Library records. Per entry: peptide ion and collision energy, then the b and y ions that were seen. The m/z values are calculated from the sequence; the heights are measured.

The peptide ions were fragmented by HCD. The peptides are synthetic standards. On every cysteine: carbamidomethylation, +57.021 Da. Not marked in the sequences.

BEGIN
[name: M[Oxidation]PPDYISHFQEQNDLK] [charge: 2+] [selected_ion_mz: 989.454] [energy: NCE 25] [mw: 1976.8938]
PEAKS
[260.20, 32] = y2
[617.33, 5] = y5
[733.32, 22] = b6
[746.37, 10] = y6
[761.37, 6] = y12^2
[820.35, 7] = b7
[859.86, 54] = b14^2
[867.41, 100] = y14^2
[874.43, 7] = y7
[915.94, 24] = y15^2
[916.40, 32] = b15^2
[1021.49, 20] = y8
[1245.59, 42] = y10
END

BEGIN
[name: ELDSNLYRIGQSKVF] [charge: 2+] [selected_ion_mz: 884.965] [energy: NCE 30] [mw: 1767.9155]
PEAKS
[166.09, 3] = y1
[243.13, 9] = b2
[265.15, 7] = y2
[358.16, 5] = b3
[393.25, 7] = y3
[445.19, 3] = b4
[480.28, 7] = y4
[559.24, 6] = b5
[645.33, 2] = b11^2
[662.87, 2] = y11^2
[665.36, 7] = y6
[672.32, 9] = b6
[688.84, 3] = b12^2
[706.39, 15] = y12^2
[752.89, 12] = b13^2
[763.90, 8] = y13^2
[778.45, 5] = y7
[802.43, 100] = b14^2
[820.44, 4] = y14^2
[835.38, 2] = b7
[934.55, 11] = y8
[991.48, 18] = b8
[1097.61, 15] = y9
[1104.57, 12] = b9
[1161.59, 7] = b10
[1210.69, 7] = y10
[1289.65, 20] = b11
[1324.74, 6] = y11
[1376.68, 14] = b12
[1411.77, 4] = y12
[1504.78, 8] = b13
[1526.80, 6] = y13
END

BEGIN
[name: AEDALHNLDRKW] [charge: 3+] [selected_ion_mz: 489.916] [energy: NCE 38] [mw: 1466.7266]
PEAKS
[201.09, 24] = b2
[205.10, 3] = y1
[245.15, 2] = y3^2
[316.11, 19] = b3
[333.19, 8] = y2
[484.76, 57] = y7^2
[489.29, 22] = y3
[490.23, 4] = b9^2
[541.30, 13] = y8^2
[576.82, 9] = y9^2
[604.32, 17] = y4
[634.33, 16] = y10^2
[698.85, 6] = y11^2
[717.40, 30] = y5
[831.45, 100] = y6
[968.51, 42] = y7
[1081.59, 6] = y8
END

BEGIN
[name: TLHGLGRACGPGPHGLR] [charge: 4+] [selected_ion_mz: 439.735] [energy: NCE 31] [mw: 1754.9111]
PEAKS
[175.12, 37] = y1
[215.14, 10] = b2
[290.17, 20] = b6^2
[290.17, 20] = y5^2
[318.68, 7] = y6^2
[345.22, 46] = y3
[352.20, 9] = b3
[367.21, 12] = y7^2
[395.72, 6] = y8^2
[412.21, 13] = y12^3
[449.91, 9] = y13^3
[468.91, 100] = y14^3
[475.73, 8] = y9^2
[514.60, 95] = y15^3
[579.32, 17] = b6
[579.34, 17] = y5
[589.30, 12] = b12^2
[589.30, 12] = y11^2
[617.81, 21] = y12^2
[636.36, 17] = y6
[674.36, 13] = y13^2
[702.87, 95] = y14^2
END

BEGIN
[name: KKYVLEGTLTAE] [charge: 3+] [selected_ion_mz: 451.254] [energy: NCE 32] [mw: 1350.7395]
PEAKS
[129.10, 10] = b2^2
[148.06, 100] = y1
[219.10, 27] = y2
[257.20, 5] = b2
[460.27, 6] = b8^2
[519.33, 6] = b4
[632.41, 5] = b5
[761.46, 8] = b6
[919.52, 17] = b8
[1032.61, 4] = b9
END

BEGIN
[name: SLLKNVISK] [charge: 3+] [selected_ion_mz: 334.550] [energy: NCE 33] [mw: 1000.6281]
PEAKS
[147.11, 41] = y1
[201.12, 31] = b2
[234.14, 100] = y2
[344.72, 9] = y6^2
[347.23, 41] = y3
[401.26, 5] = y7^2
[442.30, 3] = b4
[446.30, 13] = y4
[556.35, 16] = b5
[560.34, 41] = y5
[655.41, 5] = b6
[688.44, 27] = y6
[801.52, 2] = y7
END

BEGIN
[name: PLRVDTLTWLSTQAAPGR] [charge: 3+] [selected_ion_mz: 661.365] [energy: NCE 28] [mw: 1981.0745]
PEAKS
[175.12, 11] = y1
[211.14, 7] = b2
[300.17, 11] = y6^2
[329.19, 56] = y3
[350.69, 7] = y7^2
[367.25, 4] = b3
[400.23, 46] = y4
[448.76, 13] = b8^2
[450.75, 5] = y9^2
[471.27, 67] = y5
[541.80, 30] = b9^2
[543.79, 4] = y10^2
[581.34, 6] = b5
[598.35, 19] = b10^2
[599.33, 41] = y6
[641.86, 6] = b11^2
[682.39, 8] = b6
[700.37, 38] = y7
[701.38, 12] = y13^2
[787.41, 100] = y8
[791.93, 9] = b14^2
[795.47, 19] = b7
[896.52, 44] = b8
[900.49, 23] = y9
[1082.60, 31] = b9
[1195.68, 19] = b10
[1282.72, 7] = b11
END

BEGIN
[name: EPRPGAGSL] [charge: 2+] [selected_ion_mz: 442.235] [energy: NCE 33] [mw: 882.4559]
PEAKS
[132.10, 100] = y1
[219.13, 50] = y2
[276.16, 3] = y3
[329.19, 2] = y7^2
[333.17, 1] = b7^2
[347.19, 1] = y4
[376.69, 2] = b8^2
[377.71, 2] = y8^2
[383.20, 7] = b3
[404.21, 1] = y5
[501.27, 6] = y6
[608.32, 6] = b6
[657.37, 5] = y7
[665.34, 19] = b7
[752.37, 17] = b8
[754.42, 4] = y8
END

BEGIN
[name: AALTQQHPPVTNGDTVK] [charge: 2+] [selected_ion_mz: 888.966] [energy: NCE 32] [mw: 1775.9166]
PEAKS
[143.08, 3] = b2
[147.11, 16] = y1
[246.18, 6] = y2
[256.17, 9] = b3
[347.23, 5] = y3
[357.21, 9] = b4
[485.27, 7] = b5
[514.27, 5] = y10^2
[519.28, 5] = y5
[613.33, 7] = b6
[633.32, 5] = y6
[734.37, 12] = y7
[750.39, 29] = b7
[761.39, 6] = y14^2
[817.93, 5] = y15^2
[853.45, 4] = y16^2
[930.49, 9] = y9
[1027.54, 100] = y10
[1043.56, 7] = b10
[1144.61, 3] = b11
[1164.60, 13] = y11
[1430.70, 5] = b14
END

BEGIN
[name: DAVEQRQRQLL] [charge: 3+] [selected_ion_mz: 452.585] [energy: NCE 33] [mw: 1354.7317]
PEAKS
[132.10, 17] = y1
[187.07, 20] = b2
[245.19, 8] = y2
[286.14, 2] = b3
[407.26, 3] = y6^2
[471.29, 31] = y7^2
[492.25, 1] = b8^2
[535.81, 74] = y8^2
[556.28, 2] = b9^2
[585.34, 100] = y9^2
[612.83, 1] = b10^2
[620.86, 9] = y10^2
[657.40, 2] = y5
END

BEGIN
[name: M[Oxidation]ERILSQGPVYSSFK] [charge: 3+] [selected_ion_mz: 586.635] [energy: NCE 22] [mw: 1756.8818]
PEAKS
[147.11, 6] = y1
[273.64, 2] = b4^2
[294.18, 2] = y2
[330.18, 14] = b5^2
[373.70, 18] = b6^2
[381.21, 3] = y3
[414.22, 100] = y7^2
[433.19, 2] = b3
[437.73, 24] = b7^2
[442.73, 56] = y8^2
[466.24, 56] = b8^2
[468.25, 16] = y4
[506.76, 12] = y9^2
[514.76, 7] = b9^2
[546.27, 19] = b4
[564.30, 12] = b10^2
[606.82, 3] = y11^2
[631.31, 52] = y5
[659.35, 39] = b5
[689.35, 2] = b12^2
[730.38, 19] = y6
[741.41, 4] = y13^2
[746.39, 28] = b6
[805.93, 5] = y14^2
[806.40, 3] = b14^2
[827.43, 76] = y7
[874.45, 43] = b7
[884.45, 84] = y8
[931.47, 44] = b8
[1012.51, 6] = y9
[1099.54, 8] = y10
END

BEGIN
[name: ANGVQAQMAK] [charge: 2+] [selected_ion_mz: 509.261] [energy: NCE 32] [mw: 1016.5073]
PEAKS
[147.11, 14] = y1
[186.09, 34] = b2
[218.15, 17] = y2
[243.11, 42] = b3
[338.68, 6] = y6^2
[342.18, 3] = b4
[349.19, 22] = y3
[477.25, 17] = y4
[548.29, 54] = y5
[669.33, 5] = b7
[676.34, 100] = y6
[775.41, 18] = y7
[832.43, 65] = y8
END

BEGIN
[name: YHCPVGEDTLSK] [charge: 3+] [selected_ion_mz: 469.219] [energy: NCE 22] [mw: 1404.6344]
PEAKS
[147.11, 1] = y1
[224.64, 1] = y4^2
[234.14, 5] = y2
[279.61, 2] = b4^2
[282.16, 1] = y5^2
[301.13, 4] = b2
[329.14, 7] = b5^2
[346.68, 1] = y6^2
[347.23, 3] = y3
[357.66, 3] = b6^2
[375.19, 7] = y7^2
[422.18, 2] = b7^2
[448.28, 6] = y4
[461.16, 15] = b3
[473.25, 1] = y9^2
[479.69, 1] = b8^2
[530.21, 1] = b9^2
[553.26, 1] = y10^2
[558.21, 7] = b4
[563.30, 24] = y5
[586.76, 1] = b10^2
[621.79, 1] = y11^2
[657.28, 13] = b5
[692.35, 11] = y6
[714.30, 6] = b6
[749.37, 100] = y7
[843.35, 1] = b7
[848.44, 1] = y8
[958.37, 1] = b8
[1059.42, 1] = b9
END

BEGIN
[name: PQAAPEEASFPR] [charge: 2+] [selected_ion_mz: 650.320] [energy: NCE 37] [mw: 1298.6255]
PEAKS
[175.12, 3] = y1
[226.12, 59] = b2
[272.17, 9] = y2
[297.16, 55] = b3
[368.19, 13] = b4
[419.24, 3] = y3
[465.25, 1] = b5
[466.73, 6] = y8^2
[502.25, 1] = y9^2
[506.27, 4] = y4
[577.31, 19] = y5
[706.35, 16] = y6
[835.39, 7] = y7
[932.45, 100] = y8
[1003.48, 29] = y9
[1074.52, 57] = y10
[1202.58, 7] = y11
END